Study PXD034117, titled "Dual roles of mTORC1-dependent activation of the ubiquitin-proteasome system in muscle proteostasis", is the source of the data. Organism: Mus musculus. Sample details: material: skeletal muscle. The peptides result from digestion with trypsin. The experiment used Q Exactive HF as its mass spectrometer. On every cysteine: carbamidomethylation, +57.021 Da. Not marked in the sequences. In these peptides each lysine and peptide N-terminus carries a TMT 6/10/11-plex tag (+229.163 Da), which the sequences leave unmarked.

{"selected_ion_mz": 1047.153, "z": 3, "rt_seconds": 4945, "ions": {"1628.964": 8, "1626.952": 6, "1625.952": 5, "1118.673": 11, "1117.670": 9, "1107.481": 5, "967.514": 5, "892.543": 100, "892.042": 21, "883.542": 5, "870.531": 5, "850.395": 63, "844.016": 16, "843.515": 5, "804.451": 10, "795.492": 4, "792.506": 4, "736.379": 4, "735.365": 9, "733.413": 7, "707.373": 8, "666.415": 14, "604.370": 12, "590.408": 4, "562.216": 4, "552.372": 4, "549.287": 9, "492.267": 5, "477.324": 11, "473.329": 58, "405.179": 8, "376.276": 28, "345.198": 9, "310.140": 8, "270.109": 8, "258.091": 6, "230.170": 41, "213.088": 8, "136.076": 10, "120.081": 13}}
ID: DFGWDPCFQPDGYEQTYAEMPK, probability 99%
Mods: only the fixed ones
Chemical formula: C137[13C]8H201N29[15N]2O43S2
Share of listed intensity explained: 56%
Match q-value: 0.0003
Species: Mus musculus
Measured neutral mass: 3138.437 Da
Ion assignments: 850.395 b5; 473.329 y2; 230.170 cleaved tag; 376.276 y1; 120.081 F immonium; 604.370 y3; 136.076 Y immonium; 804.451 y5; 345.198 b1; 735.365 b4; 549.287 b3; 270.109 int PDG; 213.088 int DP; 707.373 a4; 733.413 y4; 258.091 int PC; 1107.481 b7; 492.267 b2; 967.514 y6; 562.216 int PDGYE